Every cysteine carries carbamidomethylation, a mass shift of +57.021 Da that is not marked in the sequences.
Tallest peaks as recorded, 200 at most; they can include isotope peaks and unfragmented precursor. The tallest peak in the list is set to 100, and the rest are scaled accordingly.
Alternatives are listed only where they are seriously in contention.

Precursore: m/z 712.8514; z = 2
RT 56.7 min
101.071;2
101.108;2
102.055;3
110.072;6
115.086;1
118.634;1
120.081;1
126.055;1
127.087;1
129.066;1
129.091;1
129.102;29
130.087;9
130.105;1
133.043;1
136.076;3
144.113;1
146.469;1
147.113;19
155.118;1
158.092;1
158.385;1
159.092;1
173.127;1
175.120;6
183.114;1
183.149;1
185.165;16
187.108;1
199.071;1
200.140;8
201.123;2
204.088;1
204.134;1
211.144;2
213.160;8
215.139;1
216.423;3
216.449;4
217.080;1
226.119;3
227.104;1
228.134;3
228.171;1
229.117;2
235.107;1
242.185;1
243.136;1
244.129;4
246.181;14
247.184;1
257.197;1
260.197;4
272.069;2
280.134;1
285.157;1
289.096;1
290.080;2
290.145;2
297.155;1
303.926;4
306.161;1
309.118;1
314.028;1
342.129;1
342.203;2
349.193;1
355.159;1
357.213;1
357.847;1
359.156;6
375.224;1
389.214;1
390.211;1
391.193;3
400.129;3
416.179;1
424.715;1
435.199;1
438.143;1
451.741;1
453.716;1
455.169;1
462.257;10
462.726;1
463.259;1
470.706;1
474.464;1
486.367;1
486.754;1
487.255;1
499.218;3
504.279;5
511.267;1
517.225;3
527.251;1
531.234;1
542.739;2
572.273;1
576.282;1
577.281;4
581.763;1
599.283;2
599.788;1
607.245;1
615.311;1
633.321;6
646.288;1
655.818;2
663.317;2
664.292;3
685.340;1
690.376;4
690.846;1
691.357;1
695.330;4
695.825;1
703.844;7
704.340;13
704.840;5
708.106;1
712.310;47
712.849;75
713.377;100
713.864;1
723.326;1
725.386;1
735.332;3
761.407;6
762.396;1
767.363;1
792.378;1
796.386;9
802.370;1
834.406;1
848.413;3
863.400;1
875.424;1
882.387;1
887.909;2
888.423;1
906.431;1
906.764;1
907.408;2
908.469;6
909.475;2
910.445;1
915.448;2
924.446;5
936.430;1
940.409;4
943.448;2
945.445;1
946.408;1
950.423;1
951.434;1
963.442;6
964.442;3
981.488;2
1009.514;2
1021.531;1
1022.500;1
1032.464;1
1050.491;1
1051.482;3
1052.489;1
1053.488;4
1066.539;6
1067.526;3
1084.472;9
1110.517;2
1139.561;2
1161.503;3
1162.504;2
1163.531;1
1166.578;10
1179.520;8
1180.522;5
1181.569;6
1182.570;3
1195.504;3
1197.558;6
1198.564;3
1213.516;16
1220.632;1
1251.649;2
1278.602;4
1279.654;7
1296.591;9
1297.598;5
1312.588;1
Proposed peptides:
1. KDDGTFALDSEVK (prob. 0.99)
Calculated monoisotopic mass: 1423.6831 Da; Intensity explained: 40%; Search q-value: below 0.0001; Neutral mass: 1423.688 Da
Peak identities: 147.113 y1, 246.181 y2, 375.224 y3, 462.257 y4, 577.281 y5, 690.376 y6, 761.407 y7, 908.469 y8, 1009.514 y9, 1066.539 y10, 1181.569 y11, 1296.591 y12, 244.129 b2, 359.156 b3, 416.179 b4, 517.225 b5, 664.292 b6, 735.332 b7, 848.413 b8, 424.715 b8++, 963.442 b9, 1179.520 b11, 129.102 y1-H2O, 130.087 y1-NH3, 228.171 y2-H2O, 357.213 y3-H2O, 226.119 b2-H2O, 227.104 b2-NH3, 342.129 b3-NH3, 499.218 b5-H2O, 646.288 b6-H2O, 946.408 b9-NH3, 1032.464 b10-H2O, 1161.503 b11-H2O, 101.108 a1, 703.844 prec-H2O++, 704.340 prec-NH3++, 712.849 prec++, 102.055 immonium E, 120.081 immonium F, 130.105 y1-H2O M+1, 247.184 y2 M+1, 463.259 y4 M+1, 704.840 prec-NH3++ M+1, 909.475 y8 M+1, 964.442 b9 M+1, 1162.504 b11-H2O M+1, 1180.522 b11 M+1, 1182.570 y11 M+1, 1297.598 y12 M+1
Likely interfering peptide: LVECQYELTDR, charge 2, m/z 713.34; its peaks: 175.120 y1, 213.160 b2, 290.145 y2, 342.203 b3, 391.193 y3, 504.279 y4, 633.321 y5, 796.386 y6, 924.446 y7, 1084.472 y8, 1213.516 y9, 1312.588 y10

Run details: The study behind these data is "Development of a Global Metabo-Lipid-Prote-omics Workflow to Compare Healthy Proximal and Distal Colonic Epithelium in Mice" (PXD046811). This one is from Mus musculus. Experimental condition: genotype: wild type; health: healthy. Digestion enzyme: trypsin. These are HCD spectra acquired on Q Exactive HF-X.